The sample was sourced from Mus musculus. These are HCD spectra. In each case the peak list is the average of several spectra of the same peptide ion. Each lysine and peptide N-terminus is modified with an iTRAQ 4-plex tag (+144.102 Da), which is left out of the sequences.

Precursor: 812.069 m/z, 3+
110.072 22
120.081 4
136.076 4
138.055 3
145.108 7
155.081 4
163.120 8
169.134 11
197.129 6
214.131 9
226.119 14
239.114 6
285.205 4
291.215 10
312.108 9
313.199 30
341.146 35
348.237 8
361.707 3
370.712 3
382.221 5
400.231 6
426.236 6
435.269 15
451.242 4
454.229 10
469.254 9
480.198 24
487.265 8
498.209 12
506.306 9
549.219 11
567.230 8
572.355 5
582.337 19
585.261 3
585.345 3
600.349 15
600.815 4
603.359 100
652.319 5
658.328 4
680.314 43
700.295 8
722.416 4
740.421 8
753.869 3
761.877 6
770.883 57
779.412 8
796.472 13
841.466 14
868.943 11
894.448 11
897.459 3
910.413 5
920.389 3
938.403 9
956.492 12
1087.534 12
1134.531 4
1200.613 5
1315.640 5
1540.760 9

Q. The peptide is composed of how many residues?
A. The peptide is 20 residues long.

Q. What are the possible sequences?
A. S(+79.97)VSSIPVPQDIMDTHPASGK (prob. 98%)

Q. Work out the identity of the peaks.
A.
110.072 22 immonium H
120.081 4 ?
136.076 4 ?
138.055 3 ?
145.108 7 cleaved tag
155.081 4 ?
163.120 8 ?
169.134 11 PV-CO internal
197.129 6 PV internal
214.131 9 ?
226.119 14 PQ internal
239.114 6 TH internal
285.205 4 ?
291.215 10 y1
312.108 9 b1
313.199 30 b2-H3PO4
341.146 35 PQD internal
348.237 8 y2
361.707 3 y6-H2O++
370.712 3 y6++
382.221 5 ?
400.231 6 b3-H3PO4
426.236 6 ?
435.269 15 y3
451.242 4 ?
454.229 10 PQDI internal
469.254 9 ?
480.198 24 b3-H2O
487.265 8 b4-H3PO4
498.209 12 b3
506.306 9 y4
549.219 11 ?
567.230 8 b4-H2O
572.355 5 ?
582.337 19 ?
585.261 3 ?
585.345 3 y5-H2O
600.349 15 b5-H3PO4
600.815 4 y10++
603.359 100 y5
652.319 5 ?
658.328 4 y11++
680.314 43 b5-H2O
700.295 8 PQDIMD internal
722.416 4 ?
740.421 8 y6
753.869 3 ?
761.877 6 y13-H2O++
770.883 57 y13++
779.412 8 p-H3PO4+++
796.472 13 b7-H3PO4
841.466 14 y7
868.943 11 y15++
894.448 11 b7
897.459 3 ?
910.413 5 ?
920.389 3 ?
938.403 9 ?
956.492 12 y8
1087.534 12 y9
1134.531 4 ?
1200.613 5 y10
1315.640 5 y11
1540.760 9 y13